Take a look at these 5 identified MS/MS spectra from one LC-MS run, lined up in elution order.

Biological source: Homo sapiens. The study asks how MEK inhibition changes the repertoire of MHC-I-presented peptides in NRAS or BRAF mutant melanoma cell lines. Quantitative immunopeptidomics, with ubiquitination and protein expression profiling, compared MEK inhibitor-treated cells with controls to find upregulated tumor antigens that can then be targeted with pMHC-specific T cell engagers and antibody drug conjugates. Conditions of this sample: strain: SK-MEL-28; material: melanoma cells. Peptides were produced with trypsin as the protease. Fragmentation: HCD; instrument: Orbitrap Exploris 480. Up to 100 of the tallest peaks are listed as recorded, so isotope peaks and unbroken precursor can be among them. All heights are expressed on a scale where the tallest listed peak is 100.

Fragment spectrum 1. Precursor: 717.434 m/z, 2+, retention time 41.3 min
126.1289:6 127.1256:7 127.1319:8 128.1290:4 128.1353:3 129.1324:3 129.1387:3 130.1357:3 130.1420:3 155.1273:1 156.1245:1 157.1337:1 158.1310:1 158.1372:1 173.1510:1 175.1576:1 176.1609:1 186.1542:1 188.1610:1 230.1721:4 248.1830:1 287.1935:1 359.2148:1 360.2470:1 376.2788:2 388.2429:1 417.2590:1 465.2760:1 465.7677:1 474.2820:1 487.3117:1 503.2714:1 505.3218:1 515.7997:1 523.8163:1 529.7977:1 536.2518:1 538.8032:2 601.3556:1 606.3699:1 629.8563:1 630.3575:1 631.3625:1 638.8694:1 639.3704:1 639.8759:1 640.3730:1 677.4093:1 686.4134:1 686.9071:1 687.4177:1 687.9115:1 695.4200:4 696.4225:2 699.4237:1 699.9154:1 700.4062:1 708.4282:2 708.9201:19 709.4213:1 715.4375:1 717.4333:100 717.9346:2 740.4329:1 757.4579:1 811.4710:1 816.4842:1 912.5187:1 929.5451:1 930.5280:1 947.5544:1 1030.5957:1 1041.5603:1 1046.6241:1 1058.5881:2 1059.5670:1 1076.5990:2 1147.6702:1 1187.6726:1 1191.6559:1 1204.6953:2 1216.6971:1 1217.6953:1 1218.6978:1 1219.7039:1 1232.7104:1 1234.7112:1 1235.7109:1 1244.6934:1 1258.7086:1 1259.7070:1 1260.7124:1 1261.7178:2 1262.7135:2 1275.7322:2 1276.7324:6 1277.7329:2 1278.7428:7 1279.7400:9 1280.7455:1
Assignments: tag reporter = 126.13, tag reporter = 127.13, tag reporter = 127.13, tag reporter = 128.13, tag reporter = 128.14, tag reporter = 129.13, tag reporter = 129.14, tag reporter = 130.14, tag reporter = 130.14, whole tag = 230.17, b1+ = 287.19, a2+ = 360.25, y1+ = 376.28, b2+ = 388.24, y5++ = 417.26, b7++ = 465.28, y6-NH3++ = 465.77, y6++ = 474.28, b3+ = 487.31, y2+ = 505.32, y7++ = 523.82, b8++ = 529.80, b4+ = 601.36, y3+ = 606.37, y4+ = 677.41, parent-H2O++ = 708.43, parent-NH3++ = 708.92, parent-NH3++ isotope = 709.42, parent++ = 717.43, parent++ isotope = 717.93, b5-NH3+ = 740.43, b5+ = 757.46, b6-NH3+ = 811.47, y5-NH3+ = 816.48, b7-NH3+ = 912.52, b7+ = 929.55, y6-NH3+ = 930.53, y6+ = 947.55, a8+ = 1030.60, b8-NH3+ = 1041.56, y7+ = 1046.62, b8+ = 1058.59, y8+ = 1147.67
Matches:
  (+229.16)-GTVNRATEK(+229.16), probability 99%
Bond coverage: 8 of 8

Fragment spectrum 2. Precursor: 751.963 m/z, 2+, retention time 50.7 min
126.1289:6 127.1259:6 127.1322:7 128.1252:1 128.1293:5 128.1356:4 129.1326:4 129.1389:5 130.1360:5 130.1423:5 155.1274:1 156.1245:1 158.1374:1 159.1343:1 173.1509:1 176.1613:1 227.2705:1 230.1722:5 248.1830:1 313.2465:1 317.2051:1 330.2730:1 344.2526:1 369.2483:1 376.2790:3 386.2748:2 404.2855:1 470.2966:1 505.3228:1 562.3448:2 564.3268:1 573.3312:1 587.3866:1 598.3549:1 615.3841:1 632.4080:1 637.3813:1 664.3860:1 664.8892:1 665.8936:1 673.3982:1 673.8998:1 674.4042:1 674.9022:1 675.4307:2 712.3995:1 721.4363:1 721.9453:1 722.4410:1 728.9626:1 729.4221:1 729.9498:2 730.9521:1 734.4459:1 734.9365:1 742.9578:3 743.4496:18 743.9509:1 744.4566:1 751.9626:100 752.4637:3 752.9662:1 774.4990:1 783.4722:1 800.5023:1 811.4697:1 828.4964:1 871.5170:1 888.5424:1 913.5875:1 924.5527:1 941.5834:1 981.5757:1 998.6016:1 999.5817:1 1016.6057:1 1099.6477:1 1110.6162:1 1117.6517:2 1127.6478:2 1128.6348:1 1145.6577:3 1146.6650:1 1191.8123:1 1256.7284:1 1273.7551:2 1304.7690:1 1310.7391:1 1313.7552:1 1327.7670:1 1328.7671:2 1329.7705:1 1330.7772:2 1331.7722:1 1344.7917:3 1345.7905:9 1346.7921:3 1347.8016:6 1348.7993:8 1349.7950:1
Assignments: tag reporter = 126.13, tag reporter = 127.13, tag reporter = 127.13, tag reporter = 128.13, tag reporter = 128.13, tag reporter = 128.14, tag reporter = 129.13, tag reporter = 129.14, tag reporter = 130.14, tag reporter = 130.14, whole tag = 230.17, y1+ = 376.28, b1+ = 386.27, b2-NH3+ = 470.30, y2+ = 505.32, y3+ = 562.34, b8++ = 564.33, a3+ = 587.39, b3-NH3+ = 598.35, b3+ = 615.38, y4+ = 675.43, b4-NH3+ = 712.40, b4+ = 729.42, parent-H2O++ = 742.96, parent-NH3++ = 743.45, parent-NH3++ isotope = 743.95, parent-NH3++ 2nd isotope = 744.46, parent++ = 751.96, parent++ isotope = 752.46, parent++ 2nd isotope = 752.97, y5+ = 774.50, a5+ = 800.50, b5-NH3+ = 811.47, b5+ = 828.50, y6-NH3+ = 871.52, y6+ = 888.54, a6+ = 913.59, b6-NH3+ = 924.55, b6+ = 941.58, b7-NH3+ = 981.58, b7+ = 998.60, y7-NH3+ = 999.58, y7+ = 1016.61, y8-H2O+ = 1099.65, b8-NH3+ = 1110.62, y8+ = 1117.65, b8+ = 1127.65
Matches:
  (+229.16)-RTQNVLGEK(+229.16), probability 99%
Bond coverage: 8 of 8

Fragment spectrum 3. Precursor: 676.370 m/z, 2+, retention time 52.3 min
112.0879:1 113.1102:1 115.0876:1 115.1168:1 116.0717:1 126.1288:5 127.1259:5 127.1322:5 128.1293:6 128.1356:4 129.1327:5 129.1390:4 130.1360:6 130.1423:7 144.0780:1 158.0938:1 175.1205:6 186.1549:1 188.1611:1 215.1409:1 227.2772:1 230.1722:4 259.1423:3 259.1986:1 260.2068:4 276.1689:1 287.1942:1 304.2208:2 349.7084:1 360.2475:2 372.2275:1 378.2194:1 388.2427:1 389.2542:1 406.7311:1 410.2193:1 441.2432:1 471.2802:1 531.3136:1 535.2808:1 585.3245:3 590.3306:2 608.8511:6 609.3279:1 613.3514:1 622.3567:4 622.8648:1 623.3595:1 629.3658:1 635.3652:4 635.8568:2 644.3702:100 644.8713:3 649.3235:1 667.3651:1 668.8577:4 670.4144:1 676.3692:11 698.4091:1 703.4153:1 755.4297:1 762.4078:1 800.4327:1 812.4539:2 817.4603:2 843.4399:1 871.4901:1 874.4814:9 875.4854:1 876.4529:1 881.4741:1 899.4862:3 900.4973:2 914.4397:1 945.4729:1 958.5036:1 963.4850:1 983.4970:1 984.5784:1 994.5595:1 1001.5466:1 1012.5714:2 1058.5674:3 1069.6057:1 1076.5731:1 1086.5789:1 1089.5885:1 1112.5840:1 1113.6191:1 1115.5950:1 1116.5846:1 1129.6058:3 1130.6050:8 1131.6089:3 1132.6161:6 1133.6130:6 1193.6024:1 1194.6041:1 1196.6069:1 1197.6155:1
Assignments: Imm-R-NH3 = 112.09, tag reporter = 126.13, tag reporter = 127.13, tag reporter = 127.13, tag reporter = 128.13, tag reporter = 128.14, tag reporter = 129.13, tag reporter = 129.14, tag reporter = 130.14, tag reporter = 130.14, y1-NH3+ = 158.09, y1+ = 175.12, whole tag = 230.17, y2-NH3+ = 259.14, a1+ = 259.20, y2+ = 276.17, b1+ = 287.19, a2+ = 360.25, y3-NH3+ = 372.23, b2+ = 388.24, y3+ = 389.25, b3-CH4SO+ = 471.28, b3+ = 535.28, b4-CH4SO+ = 585.32, y6+ = 590.33, parent-CH4SO++ = 644.37, parent-CH4SO++ isotope = 644.87, b4+ = 649.32, parent-H2O++ = 667.37, parent++ = 676.37, b5-CH4SO+ = 698.41, y7+ = 703.42, b6-CH4SO+ = 755.43, b5+ = 762.41, y8-NH3+ = 800.43, b7-CH4SO+ = 812.45, y8+ = 817.46, b7+ = 876.45, b8-CH4SO+ = 899.49, y9-CH4SO+ = 900.50, b8-H2O+ = 945.47, b8+ = 963.49, y10-CH4SO+ = 1001.55, b9-CH4SO+ = 1012.57, b9-H2O+ = 1058.57, b9+ = 1076.57, b10-CH4SO+ = 1113.62
Matches:
  (+229.16)-GTM(+15.99)NLGGSLTR, probability 90%
Bond coverage: 9 of 10

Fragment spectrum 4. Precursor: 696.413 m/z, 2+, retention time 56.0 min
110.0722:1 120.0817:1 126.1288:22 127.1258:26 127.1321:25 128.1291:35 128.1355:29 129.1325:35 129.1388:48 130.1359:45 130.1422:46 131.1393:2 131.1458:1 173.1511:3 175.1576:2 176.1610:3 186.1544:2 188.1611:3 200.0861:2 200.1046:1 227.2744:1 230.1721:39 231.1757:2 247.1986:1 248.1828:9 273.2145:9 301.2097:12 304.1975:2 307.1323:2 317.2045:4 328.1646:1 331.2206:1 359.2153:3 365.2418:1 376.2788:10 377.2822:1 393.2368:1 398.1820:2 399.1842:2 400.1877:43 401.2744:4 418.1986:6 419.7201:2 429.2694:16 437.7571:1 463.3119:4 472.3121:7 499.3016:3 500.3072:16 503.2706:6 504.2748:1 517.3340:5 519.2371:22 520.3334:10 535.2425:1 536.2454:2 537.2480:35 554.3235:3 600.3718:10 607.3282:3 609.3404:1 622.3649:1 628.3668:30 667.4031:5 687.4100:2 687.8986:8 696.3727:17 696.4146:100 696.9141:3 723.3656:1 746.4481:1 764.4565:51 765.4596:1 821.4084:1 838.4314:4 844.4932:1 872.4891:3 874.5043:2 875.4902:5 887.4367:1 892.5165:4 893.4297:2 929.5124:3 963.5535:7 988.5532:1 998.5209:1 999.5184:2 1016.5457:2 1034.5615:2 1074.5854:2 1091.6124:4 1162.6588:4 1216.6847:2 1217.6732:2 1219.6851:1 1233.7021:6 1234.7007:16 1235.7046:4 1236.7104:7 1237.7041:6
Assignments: Imm-F = 120.08, tag reporter = 126.13, tag reporter = 127.13, tag reporter = 127.13, tag reporter = 128.13, tag reporter = 128.14, tag reporter = 129.13, tag reporter = 129.14, tag reporter = 130.14, tag reporter = 130.14, tag reporter = 131.14, tag reporter = 131.15, int. QA = 200.10, whole tag = 230.17, whole tag isotope = 231.18, a1+ = 273.21, b1+ = 301.21, int. QAQ = 328.16, y1+ = 376.28, y1+ isotope = 377.28, a2+ = 401.27, b2+ = 429.27, y6-H2O++ = 437.76, y2+ = 463.31, a3+ = 472.31, b3+ = 500.31, y3+ = 520.33, a4+ = 600.37, b4+ = 628.37, y4+ = 667.40, parent-H2O++ = 687.41, parent-NH3++ = 687.90, parent++ = 696.41, parent++ isotope = 696.91, y5-H2O+ = 746.45, y5+ = 764.46, y5+ isotope = 765.46, a6+ = 844.49, b6+ = 872.49, y6-H2O+ = 874.50, y6-NH3+ = 875.49, y6+ = 892.52, b7+ = 929.51, y7+ = 963.55, a8+ = 988.55, b8-NH3+ = 999.52, b8+ = 1016.55, y8-NH3+ = 1074.59, y8+ = 1091.61
Matches:
  (+229.16)-AQAQPFGSK(+229.16), probability 99%
Bond coverage: 8 of 8

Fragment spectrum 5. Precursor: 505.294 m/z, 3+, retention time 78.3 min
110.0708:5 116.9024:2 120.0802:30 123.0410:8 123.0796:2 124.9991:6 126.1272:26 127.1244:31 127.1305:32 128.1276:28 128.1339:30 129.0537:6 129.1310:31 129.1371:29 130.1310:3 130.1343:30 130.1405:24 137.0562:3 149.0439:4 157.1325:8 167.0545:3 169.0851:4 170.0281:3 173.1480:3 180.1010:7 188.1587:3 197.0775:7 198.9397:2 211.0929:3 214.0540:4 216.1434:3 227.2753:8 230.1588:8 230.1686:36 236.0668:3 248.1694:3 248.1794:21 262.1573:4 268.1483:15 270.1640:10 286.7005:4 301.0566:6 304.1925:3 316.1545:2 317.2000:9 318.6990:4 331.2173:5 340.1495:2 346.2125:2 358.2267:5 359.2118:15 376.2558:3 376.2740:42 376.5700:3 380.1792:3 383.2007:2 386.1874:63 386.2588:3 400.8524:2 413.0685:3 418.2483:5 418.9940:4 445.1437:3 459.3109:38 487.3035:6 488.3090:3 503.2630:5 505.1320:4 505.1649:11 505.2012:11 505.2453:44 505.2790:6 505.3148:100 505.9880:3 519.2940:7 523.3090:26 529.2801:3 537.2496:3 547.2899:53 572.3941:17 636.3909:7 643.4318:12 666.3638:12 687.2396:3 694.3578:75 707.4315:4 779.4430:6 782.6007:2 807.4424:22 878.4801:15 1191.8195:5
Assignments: Imm-F = 120.08, tag reporter = 126.13, tag reporter = 127.12, tag reporter = 127.13, tag reporter = 128.13, tag reporter = 128.13, tag reporter = 129.13, tag reporter = 129.14, tag reporter = 130.13, tag reporter = 130.13, tag reporter = 130.14, y2-CH4SO++ = 230.16, whole tag = 230.17, y2++ = 262.16, y3-CH4SO++ = 286.70, b1+ = 317.20, y3++ = 318.70, y1+ = 376.27, b2+ = 418.25, y2-CH4SO+ = 459.31, a3+ = 519.29, y2+ = 523.31, b3-H2O+ = 529.28, b3+ = 547.29, y3-CH4SO+ = 572.39, y3+ = 636.39, y4-CH4SO+ = 643.43, a4+ = 666.36, b4+ = 694.36, y4+ = 707.43, a5+ = 779.44, b5+ = 807.44, b6+ = 878.48
Matches:
  (+229.16)-STEFLALM(+15.99)K(+229.16), probability 99%
Bond coverage: 8 of 8